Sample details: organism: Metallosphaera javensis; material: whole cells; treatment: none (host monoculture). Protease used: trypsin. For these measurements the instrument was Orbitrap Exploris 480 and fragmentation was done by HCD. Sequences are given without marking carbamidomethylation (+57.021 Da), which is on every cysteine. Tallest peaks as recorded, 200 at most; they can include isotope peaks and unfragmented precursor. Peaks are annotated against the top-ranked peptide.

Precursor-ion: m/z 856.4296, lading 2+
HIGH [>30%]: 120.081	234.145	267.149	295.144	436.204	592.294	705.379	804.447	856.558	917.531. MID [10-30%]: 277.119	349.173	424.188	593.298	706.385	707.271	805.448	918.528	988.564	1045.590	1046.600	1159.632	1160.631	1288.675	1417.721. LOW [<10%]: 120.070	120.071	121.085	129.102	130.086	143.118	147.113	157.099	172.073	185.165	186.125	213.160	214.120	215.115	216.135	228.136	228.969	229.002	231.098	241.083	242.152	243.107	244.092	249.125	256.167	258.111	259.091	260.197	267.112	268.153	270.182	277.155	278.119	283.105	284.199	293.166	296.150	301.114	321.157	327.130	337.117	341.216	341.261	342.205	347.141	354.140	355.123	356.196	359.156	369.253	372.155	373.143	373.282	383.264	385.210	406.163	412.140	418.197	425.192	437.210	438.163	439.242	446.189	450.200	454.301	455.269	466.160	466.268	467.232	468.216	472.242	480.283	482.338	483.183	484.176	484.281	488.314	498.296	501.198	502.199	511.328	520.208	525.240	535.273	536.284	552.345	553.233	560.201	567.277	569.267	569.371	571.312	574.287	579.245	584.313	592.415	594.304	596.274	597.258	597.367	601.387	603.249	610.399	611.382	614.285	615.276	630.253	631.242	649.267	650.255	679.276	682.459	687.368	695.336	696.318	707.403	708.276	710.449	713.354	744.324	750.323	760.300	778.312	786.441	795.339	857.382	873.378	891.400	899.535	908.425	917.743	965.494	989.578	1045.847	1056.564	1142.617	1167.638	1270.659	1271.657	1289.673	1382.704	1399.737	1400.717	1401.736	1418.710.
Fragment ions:
147.113: y1 +K
234.145: y2 +S
349.173: y3 +D
436.204: y4 +S
535.273: y5 +V
592.294: y6 +G
705.379: y7 +I
804.447: y8 +V
917.531: y9 +I
988.564: y10 +A
1045.590: y11 +G
1159.632: y12 +N
1288.675: y13 +E
1417.721: y14 +E
295.144: b2 +FF
424.188: b3 +E
553.233: b4 +E
795.339: b7 +NGA
129.102: y1-H2O
130.086: y1-NH3
216.135: y2-H2O
418.197: y4-H2O
574.287: y6-H2O
687.368: y7-H2O
786.441: y8-H2O
1142.617: y12-NH3
571.312: y12-H2O²⁺
1270.659: y13-H2O
1271.657: y13-NH3
649.267: b5-H2O
707.271: b6-NH3
778.312: b7-NH3
267.149: a2
157.099: int(GV)
172.073: int(NG)
185.165: int(IV-CO)
213.160: int(IV)
231.098: int(EE-CO)
241.083: int(EE-H2O)
242.152: int(GAI)
243.107: int(NGA)
244.092: int(EN)
249.125: int(FE-CO)
259.091: int(EE)
270.182: int(VIG)
277.119: int(FE)
283.105: int(ENG-H2O)
284.199: int(AIV)
301.114: int(ENG)
341.216: int(GAIV)
356.196: int(NGAI)
359.156: int(GVSD)
369.253: int(VIGV)
372.155: int(ENGA)
383.264: int(IVIG)
406.163: int(FEE)
120.081: F immonium
121.085: F immonium 13C
268.153: a2 13C
278.119: int(FE) 13C
296.150: b2 13C
425.192: b3 13C
437.210: y4 13C
593.298: y6 13C
594.304: y6 13C2
706.385: y7 13C
708.276: b6-NH3 13C
805.448: y8 13C
918.528: y9 13C
1046.600: y11 13C
1160.631: y12 13C
1289.673: y13 13C
Sequences that fit: {"FFEENGAIVIGVSDSK": "99%"}
Explained intensity: 72%
Backbone bonds with an ion: 14 of 15
Measured neutral mass: 1710.845 Da